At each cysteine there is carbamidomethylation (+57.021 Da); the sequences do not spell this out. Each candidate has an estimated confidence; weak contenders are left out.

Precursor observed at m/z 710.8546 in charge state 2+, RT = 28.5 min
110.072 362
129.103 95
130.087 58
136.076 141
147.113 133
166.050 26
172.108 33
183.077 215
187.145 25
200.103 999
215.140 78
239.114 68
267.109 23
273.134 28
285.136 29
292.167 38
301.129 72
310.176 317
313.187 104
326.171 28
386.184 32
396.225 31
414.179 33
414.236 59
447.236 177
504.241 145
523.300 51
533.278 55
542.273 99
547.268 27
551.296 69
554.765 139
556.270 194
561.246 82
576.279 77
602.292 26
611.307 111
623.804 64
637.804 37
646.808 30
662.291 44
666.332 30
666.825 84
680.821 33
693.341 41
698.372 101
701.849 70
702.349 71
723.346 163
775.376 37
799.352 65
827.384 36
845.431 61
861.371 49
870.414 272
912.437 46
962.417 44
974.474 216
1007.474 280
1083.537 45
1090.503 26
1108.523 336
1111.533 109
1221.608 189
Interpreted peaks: 147.113: y1; 310.176: y2; 447.236: y3; 576.279: y4; 723.346: y5; 870.414: y6; 1007.474: y7; 504.241: y7(2+); 1108.523: y8; 554.765: y8(2+); 1221.608: y9; 611.307: y9(2+); 200.103: b2; 313.187: b3; 414.236: b4; 551.296: b5; 845.431: b7; 974.474: b8; 1111.533: b9; 556.270: b9(2+); 637.804: b10(2+); 129.103: y1-H2O; 130.087: y1-NH3; 292.167: y2-H2O; 1090.503: y8-H2O; 666.332: y10-H2O(2+); 666.825: y10-NH3(2+); 183.077: b2-NH3; 396.225: b4-H2O; 547.268: b9-H2O(2+); 172.108: a2; 523.300: a5; 1083.537: a9; 701.849: parent-H2O(2+); 187.145: IT-CO internal; 215.140: IT internal; 239.114: TH internal; 267.109: EH internal; 273.134: HY-CO internal; 285.136: HF internal; 301.129: HY internal; 386.184: THF internal; 414.179: FEH internal; 561.246: HFFE internal; 110.072: imm H; 136.076: imm Y; 702.349: parent-H2O(2+) isotope
Call: AQITHFFEHYK [secure]
Modifications: none; Molecular formula: C68H93N17O17; Theoretical neutral mass: 1419.6935 Da; Error: +0.8 ppm; Intensity explained: 88%; Backbone bonds with an ion: 9 of 10; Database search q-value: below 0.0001; Species: Photorhabdus laumondii; Neutral mass: 1419.695 Da

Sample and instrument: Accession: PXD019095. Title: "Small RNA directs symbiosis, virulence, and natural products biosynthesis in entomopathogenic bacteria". Sampled organism(s): Photorhabdus laumondii. Digestion protease: trypsin. Acquisition instrument: Q Exactive.